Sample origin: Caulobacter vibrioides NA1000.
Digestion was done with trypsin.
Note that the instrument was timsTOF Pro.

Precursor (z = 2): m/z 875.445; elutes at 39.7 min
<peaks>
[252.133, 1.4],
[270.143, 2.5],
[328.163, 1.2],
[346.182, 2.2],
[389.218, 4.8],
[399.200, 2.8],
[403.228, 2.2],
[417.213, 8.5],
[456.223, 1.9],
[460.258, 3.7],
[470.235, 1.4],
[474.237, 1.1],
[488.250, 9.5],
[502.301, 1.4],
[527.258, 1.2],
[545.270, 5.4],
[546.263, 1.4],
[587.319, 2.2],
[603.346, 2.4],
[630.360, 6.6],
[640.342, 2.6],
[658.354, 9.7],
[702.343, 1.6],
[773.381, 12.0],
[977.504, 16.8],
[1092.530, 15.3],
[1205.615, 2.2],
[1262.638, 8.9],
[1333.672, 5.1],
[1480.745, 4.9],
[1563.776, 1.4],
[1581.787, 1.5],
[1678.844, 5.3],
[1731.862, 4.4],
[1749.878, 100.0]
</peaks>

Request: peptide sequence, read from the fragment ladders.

Taking the precursor at m/z 875.445 with its charge of 2+, we get a neutral mass of 1748.875 Da.

y series, reading in from the C-terminus, initial value water plus a proton (19.018):
y 403.228: +384.210 = a stretch that the mass alone does not identify
y 502.301: +99.073 = V
y 603.346: +101.045 = T
y 977.504: +374.158 = a stretch that the mass alone does not identify
y 1092.530: +115.026 = D
y 1205.615: +113.085 = L/I
y 1262.638: +57.023 = G
y 1333.672: +71.034 = A
y 1480.745: +147.073 = F
y 1581.787: +101.042 = T
y 1678.844: +97.057 = P
From the last y ion to the intact peptide (MH+): 71.04 = A

b series, read from the N-terminus, beginning at a proton (1.007):
b 270.143: +269.136 = a stretch that the mass alone does not identify
b 417.213: +147.070 = F
b 488.250: +71.037 = A
b 545.270: +57.020 = G
b 658.354: +113.084 = L/I
b 773.381: +115.027 = D

Together the steps give APTFAGLD[gap 374.158]TV[gap 384.210], with each open stretch written as its mass. L = Leu or Ile.

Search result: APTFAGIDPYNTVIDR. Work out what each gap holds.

374.158 = PYN (calculated 374.159)
384.210 = IDR (calculated 384.212)
Whole peptide: calculated 1748.873 Da, measured 1748.875.

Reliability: 99%
Assignments: y3 403.228; y4 502.301; y5 603.346; y8 977.504; y9 1092.530; y10 1205.615; y11 1262.638; y12 1333.672; y13 1480.745; y14 1581.787; y15 1678.844; b3 270.143; b4 417.213; b5 488.250; b6 545.270; b7 658.354; b8 773.381; y14-H2O 1563.776; b3-H2O 252.133; b4-H2O 399.200; b5-H2O 470.235; b6-H2O 527.258; b7-H2O 640.342; a4 389.218; a5 460.258; a7 630.360; precursor 1749.878; internal-PTFAG 474.237; internal-PTFAGI 587.319